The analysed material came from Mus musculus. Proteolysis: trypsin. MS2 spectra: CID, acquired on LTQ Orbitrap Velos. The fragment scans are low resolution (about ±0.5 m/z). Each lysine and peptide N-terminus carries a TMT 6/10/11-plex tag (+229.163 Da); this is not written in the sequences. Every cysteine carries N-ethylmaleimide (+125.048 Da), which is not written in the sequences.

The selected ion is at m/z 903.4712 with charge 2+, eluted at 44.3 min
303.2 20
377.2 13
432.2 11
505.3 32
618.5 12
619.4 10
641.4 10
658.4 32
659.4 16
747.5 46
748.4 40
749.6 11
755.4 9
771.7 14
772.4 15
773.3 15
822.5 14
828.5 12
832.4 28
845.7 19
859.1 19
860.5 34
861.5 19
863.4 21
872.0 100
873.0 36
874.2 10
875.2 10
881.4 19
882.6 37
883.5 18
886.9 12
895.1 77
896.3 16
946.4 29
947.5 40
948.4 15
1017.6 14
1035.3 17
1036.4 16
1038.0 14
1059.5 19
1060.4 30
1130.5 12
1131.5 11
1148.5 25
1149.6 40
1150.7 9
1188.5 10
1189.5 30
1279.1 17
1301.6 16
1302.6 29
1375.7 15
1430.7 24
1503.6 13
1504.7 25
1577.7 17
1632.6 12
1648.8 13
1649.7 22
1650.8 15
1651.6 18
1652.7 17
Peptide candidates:
* FQLEISSNPEEQR (prob. 99%)
Mods: only the fixed ones; Chemical formula: C75[13C]4H125N20[15N]O27; Share of listed intensity explained: 34%; Bond coverage: 10 of 12; Protein: Bridge-like lipid transfer protein family member 2 (Bltp2, Q5SYL3); Precursor neutral mass: 1804.928 Da
Fragment assignments:
303.2 → y2
377.2 → b1
432.2 → y3
505.3 → b2
618.5 → b3
658.4 → y5
659.4 → y5 M+1
747.5 → b4
772.4 → y6
832.4 → a5
860.5 → b5
861.5 → b5 M+1
946.4 → y8
947.5 → b6
948.4 → b6 M+1
1017.6 → b7-NH3
1059.5 → y9
1130.5 → b8-H2O
1148.5 → b8
1188.5 → y10
1301.6 → y11
1503.6 → b11